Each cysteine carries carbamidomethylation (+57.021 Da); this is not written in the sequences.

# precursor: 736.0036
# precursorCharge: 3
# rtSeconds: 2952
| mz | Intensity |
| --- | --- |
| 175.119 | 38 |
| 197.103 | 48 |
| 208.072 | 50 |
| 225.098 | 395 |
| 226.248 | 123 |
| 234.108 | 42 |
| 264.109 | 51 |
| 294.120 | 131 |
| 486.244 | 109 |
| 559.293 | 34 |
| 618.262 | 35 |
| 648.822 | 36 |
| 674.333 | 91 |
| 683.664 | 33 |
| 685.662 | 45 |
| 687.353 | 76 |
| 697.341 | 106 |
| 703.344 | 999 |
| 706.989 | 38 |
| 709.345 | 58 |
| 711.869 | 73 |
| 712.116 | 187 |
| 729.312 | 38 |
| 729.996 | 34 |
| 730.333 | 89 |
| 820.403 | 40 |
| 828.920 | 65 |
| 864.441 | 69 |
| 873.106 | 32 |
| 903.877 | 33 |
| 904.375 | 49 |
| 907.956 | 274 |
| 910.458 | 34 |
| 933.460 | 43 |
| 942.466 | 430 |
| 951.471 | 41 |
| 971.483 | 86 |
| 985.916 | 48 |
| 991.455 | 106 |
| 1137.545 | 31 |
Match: SHS(+79.97)SAGFRPLDFHQQQQR
Confidence: 98%
Close rivals: none
Molecular formula: C91H137N32O31P
Calculated mass: 2204.9865 Da
Backbone bonds with an ion: 10 of 17
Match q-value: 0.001
Measured neutral mass: 2204.989 Da
Identified fragments:
175.119 → y1
559.293 → y4
687.353 → y5
971.483 → y7
486.244 → y7++
648.822 → y10++
828.920 → y13++
864.441 → y14++
907.956 → y15++
991.455 → y16++
706.989 → y17+++
225.098 → b2
618.262 → b11++
820.403 → y13-NH3++
942.466 → y16-H3PO4++
294.120 → b3-H3PO4
1137.545 → b11-H3PO4
197.103 → a2
703.344 → precursor-H3PO4+++
729.996 → precursor-H2O+++
730.333 → precursor-NH3+++

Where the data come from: Sample from Arabidopsis thaliana. Sample details: strain: Col-0; genotype: wild type; material: root; treatment: abscisic acid (ABA); dose: 50 µM; time: 0 min; extract: phosphopeptide enrichment (HAMMOC). Proteolysis was carried out with trypsin. Data were collected with HCD fragmentation on Q Exactive.